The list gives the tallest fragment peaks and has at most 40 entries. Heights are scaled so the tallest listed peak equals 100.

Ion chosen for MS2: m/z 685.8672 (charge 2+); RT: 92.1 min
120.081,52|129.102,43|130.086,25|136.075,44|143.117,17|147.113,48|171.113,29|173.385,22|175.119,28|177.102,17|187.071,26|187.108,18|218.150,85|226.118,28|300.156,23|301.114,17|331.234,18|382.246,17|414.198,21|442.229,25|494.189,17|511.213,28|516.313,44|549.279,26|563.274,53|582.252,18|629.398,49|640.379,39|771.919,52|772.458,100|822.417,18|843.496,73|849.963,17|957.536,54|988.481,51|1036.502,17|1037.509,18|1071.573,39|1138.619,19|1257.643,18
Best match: LGENNAE[Methyl]LNALAK 0.90
Formula: C58H99N17O21
Precursor neutral mass: 1369.720 Da
Annotation:
120.081,52 "unknown"|129.102,43 "y1-H2O"|130.086,25 "y1-NH3"|136.075,44 "unknown"|143.117,17 "a2"|147.113,48 "y1"|171.113,29 "b2"|173.385,22 "unknown"|175.119,28 "unknown"|177.102,17 "unknown"|187.071,26 "GE internal"|187.108,18 "unknown"|218.150,85 "y2"|226.118,28 "unknown"|300.156,23 "b3"|301.114,17 "GEN internal"|331.234,18 "y3"|382.246,17 "unknown"|414.198,21 "b4"|442.229,25 "NAE[Methyl]L internal"|494.189,17 "unknown"|511.213,28 "b5-NH3"|516.313,44 "y5"|549.279,26 "unknown"|563.274,53 "unknown"|582.252,18 "b6-NH3"|629.398,49 "y6"|640.379,39 "unknown"|771.919,52 "unknown"|772.458,100 "y7"|822.417,18 "unknown"|843.496,73 "y8"|849.963,17 "unknown"|957.536,54 "y9"|988.481,51 "unknown"|1036.502,17 "unknown"|1037.509,18 "unknown"|1071.573,39 "y10"|1138.619,19 "unknown"|1257.643,18 "y12"

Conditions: Recorded for this sample: organism: human gut microbiota; material: fecal microbes (stool). The digestion used trypsin. Instrument and fragmentation method: Orbitrap Fusion, HCD.